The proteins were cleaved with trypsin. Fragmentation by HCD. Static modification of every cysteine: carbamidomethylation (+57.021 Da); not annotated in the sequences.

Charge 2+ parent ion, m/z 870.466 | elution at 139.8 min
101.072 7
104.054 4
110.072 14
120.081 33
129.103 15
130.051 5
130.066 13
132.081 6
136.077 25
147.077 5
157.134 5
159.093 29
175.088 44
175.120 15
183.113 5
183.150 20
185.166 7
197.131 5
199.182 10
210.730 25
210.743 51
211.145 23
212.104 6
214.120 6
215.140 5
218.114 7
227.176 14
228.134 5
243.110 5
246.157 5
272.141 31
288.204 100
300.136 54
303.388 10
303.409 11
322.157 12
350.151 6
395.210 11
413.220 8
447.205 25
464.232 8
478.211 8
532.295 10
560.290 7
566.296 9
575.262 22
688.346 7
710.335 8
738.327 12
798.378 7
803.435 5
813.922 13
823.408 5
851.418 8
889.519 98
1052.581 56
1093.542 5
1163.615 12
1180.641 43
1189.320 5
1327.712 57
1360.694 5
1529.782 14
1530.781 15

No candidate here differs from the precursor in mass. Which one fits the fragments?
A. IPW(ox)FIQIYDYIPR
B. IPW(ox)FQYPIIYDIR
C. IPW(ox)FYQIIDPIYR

Choice B (IPW(ox)FQYPIIYDIR). Count the b and y ions that match: 8 for A, 14 for B and 10 for C.

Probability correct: 90%
Fragment assignments:
175.120	y1
288.204	y2
566.296	y4
889.519	y7
1052.581	y8
1180.641	y9
1327.712	y10
1529.782	y11
813.922	y12 2+
211.145	b2
413.220	b3
560.290	b4
688.346	b5
851.418	b6
1163.615	y9-NH3
395.210	b3-H2O
183.150	a2
532.295	a4
199.182	II-CO internal
227.176	II internal
272.141	PW(ox)-CO internal
300.136	PW(ox) internal
322.157	W(ox)F-CO internal
350.151	W(ox)F internal
447.205	PW(ox)F internal
478.211	W(ox)FQ internal
575.262	PW(ox)FQ internal
738.327	PW(ox)FQY internal
101.072	immonium Q
120.081	immonium F
136.077	immonium Y
159.093	immonium W
1530.781	y11 isotope